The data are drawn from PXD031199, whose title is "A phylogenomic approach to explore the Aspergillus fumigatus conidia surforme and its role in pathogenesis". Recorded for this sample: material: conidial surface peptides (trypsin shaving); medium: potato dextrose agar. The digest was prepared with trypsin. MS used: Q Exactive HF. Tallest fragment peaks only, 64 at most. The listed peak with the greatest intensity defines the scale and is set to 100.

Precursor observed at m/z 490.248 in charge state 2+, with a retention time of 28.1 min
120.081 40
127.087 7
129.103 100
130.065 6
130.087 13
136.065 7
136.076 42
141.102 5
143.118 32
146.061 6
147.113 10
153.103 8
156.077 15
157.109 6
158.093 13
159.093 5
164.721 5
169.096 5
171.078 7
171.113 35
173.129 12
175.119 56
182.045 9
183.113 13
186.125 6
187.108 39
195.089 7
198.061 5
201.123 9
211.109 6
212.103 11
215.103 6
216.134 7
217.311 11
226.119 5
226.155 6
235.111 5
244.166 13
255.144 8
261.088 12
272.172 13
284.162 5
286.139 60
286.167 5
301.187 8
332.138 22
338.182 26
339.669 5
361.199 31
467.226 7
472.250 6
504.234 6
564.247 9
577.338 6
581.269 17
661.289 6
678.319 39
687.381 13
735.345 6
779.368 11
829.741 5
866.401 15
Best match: LSTPNEYR, 99%
Formula: C42H66N12O15
Monoisotopic mass: 978.4771 Da
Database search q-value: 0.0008
Measured neutral mass: 978.481 Da
Interpreted peaks: 136.076 imm. Y, 157.109 y1-H2O, 158.093 y1-NH3, 173.129 a2, 175.119 y1, 183.113 b2-H2O, 201.123 b2, 284.162 b3-H2O, 286.139 internal STP, 338.182 y2, 339.669 y5 2+, 467.226 y3, 564.247 y4-NH3, 581.269 y4, 661.289 y5-NH3, 678.319 y5, 779.368 y6, 866.401 y7